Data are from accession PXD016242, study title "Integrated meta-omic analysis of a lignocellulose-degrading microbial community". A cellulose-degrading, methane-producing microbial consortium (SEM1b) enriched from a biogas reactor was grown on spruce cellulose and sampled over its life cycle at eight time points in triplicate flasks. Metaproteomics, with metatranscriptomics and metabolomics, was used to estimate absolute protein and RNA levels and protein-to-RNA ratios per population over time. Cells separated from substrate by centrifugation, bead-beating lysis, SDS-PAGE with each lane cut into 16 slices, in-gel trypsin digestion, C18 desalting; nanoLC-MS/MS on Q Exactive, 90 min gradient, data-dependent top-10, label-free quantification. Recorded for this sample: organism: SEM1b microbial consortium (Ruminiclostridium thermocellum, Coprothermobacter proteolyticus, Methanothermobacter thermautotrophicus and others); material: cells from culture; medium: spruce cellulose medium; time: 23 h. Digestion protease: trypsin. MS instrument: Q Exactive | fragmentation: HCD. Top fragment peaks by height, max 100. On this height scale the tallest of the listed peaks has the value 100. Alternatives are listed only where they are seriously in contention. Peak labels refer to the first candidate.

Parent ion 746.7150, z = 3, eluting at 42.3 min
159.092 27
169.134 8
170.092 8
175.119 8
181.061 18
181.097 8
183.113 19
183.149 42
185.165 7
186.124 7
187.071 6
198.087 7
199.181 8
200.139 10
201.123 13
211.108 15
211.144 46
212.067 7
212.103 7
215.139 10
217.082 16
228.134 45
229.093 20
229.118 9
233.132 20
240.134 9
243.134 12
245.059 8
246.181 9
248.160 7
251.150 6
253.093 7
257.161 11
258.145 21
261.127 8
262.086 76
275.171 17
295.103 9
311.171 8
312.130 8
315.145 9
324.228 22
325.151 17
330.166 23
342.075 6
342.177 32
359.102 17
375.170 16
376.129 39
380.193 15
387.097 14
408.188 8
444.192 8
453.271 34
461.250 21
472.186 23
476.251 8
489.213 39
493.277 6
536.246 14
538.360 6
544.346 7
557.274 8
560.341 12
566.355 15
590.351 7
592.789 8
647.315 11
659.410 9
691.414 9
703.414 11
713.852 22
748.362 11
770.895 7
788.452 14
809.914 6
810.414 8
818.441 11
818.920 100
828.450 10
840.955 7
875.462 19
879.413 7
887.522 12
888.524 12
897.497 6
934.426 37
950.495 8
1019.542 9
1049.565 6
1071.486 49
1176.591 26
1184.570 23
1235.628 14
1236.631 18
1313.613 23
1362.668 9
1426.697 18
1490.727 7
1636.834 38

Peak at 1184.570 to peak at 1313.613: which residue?
They sit 129.043 apart, and that matches glutamate (E) (residue mass 129.043).

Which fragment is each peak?
159.092	immonium W
183.149	int IP-CO
187.071	int DA
200.139	a(2)
211.108	b(2)-NH3
211.144	int IP
215.139	int IE-CO
228.134	b(2)
229.093	int NN
233.132	int M[+15.9949]I-CO
243.134	int IE
251.150	int LH
253.093	int HD
257.161	y(2)-H2O
258.145	y(2)-NH3
261.127	int M[+15.9949]I
262.086	int NM[+15.9949]
275.171	y(2)
315.145	int WQ
324.228	int IPI
325.151	b(3)-NH3
342.177	b(3)
375.170	int NM[+15.9949]I
376.129	int NNM[+15.9949]
380.193	int ELH
453.271	int PIIE
461.250	y(3)
472.186	b(4)-NH3
489.213	b(4)
493.277	int IELH
536.246	y(9)++
566.355	int PIIEL
592.789	y(10)++
647.315	y(5)
703.414	int PIIELH
713.852	y(12)++
748.362	y(6)
809.914	y(14)-H2O++
810.414	y(14)-NH3++
818.920	y(14)++
875.462	y(15)++
934.426	y(8)
1071.486	y(9)
1184.570	y(10)
1313.613	y(11)
1426.697	y(12)
1636.834	y(14)

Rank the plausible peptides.
INNM[+15.9949]IPIIELHDATGEWQK, 0.99

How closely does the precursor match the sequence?
The error is +3.6 ppm, given a calculated m/z of 746.7123.

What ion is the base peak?
mz=818.920; ion=y(14)++; description=the last 14 residues (PIIELHDATGEWQK), charge 2+

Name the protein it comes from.
Coagulation factor 5/8 type domain protein (Cthe_0821, A3DDM7, Acetivibrio thermocellus), residues 101 to 119.